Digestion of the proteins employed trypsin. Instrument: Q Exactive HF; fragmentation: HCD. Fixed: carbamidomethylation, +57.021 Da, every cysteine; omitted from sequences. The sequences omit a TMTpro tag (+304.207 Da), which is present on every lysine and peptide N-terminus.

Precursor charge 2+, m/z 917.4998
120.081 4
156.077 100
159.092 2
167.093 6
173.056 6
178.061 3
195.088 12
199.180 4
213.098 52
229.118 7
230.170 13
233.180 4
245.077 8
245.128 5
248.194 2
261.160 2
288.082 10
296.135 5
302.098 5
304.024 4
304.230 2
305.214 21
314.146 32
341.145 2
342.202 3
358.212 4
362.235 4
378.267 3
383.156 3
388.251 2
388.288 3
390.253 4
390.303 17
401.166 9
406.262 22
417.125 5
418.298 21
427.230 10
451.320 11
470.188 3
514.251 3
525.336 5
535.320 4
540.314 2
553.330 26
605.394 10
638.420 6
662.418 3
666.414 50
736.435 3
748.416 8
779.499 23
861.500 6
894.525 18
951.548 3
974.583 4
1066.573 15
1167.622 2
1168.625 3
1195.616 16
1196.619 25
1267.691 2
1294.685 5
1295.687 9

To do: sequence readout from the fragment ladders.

The precursor m/z of 917.4998 at charge 2+ translates to a neutral mass of 1832.985 Da.

y series, C-terminal end first, starting from the mass of water plus a proton (19.018):
y1 156.077: +137.059 = H
y2 213.098: +57.021 = G
y3 314.146: +101.048 = T
y4 427.230: +113.084 = L/I
y5 540.314: +113.084 = L/I
From the final y ion to the whole peptide (MH+): 1293.68 = a gap that this step does not resolve

b series from the N-terminal end, starting value H+ (1.007):
b1 406.262: +405.255 = T with the terminal +304.21
b2 553.330: +147.068 = F
b3 666.414: +113.084 = L/I
b4 779.499: +113.085 = L/I
b5 894.525: +115.026 = D
b6 951.548: +57.023 = G
b7 1066.573: +115.025 = D
b8 1195.616: +129.043 = E
b9 1294.685: +99.069 = V

Peptide: TFLLDGDEVIITGH | calculated mass: 1832.984 Da. Telling L from I takes more than these masses.

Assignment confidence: high, 99%
Annotated peaks: 120.081 immonium F, 156.077 y1, 173.056 internal DG, 195.088 y2-H2O, 213.098 y2, 229.118 internal LD, 245.077 internal DE, 261.160 internal FL, 288.082 internal DGD, 296.135 y3-H2O, 302.098 internal GDE, 305.214 cleaved tag, 314.146 y3, 342.202 internal LLD, 378.267 a1, 401.166 internal LDGD, 406.262 b1, 417.125 internal DGDE, 427.230 y4, 525.336 a2, 535.320 b2-H2O, 540.314 y5, 553.330 b2, 638.420 a3, 666.414 b3, 779.499 b4, 894.525 b5, 951.548 b6, 1066.573 b7, 1167.622 a8, 1168.625 a8 iso1, 1195.616 b8, 1294.685 b9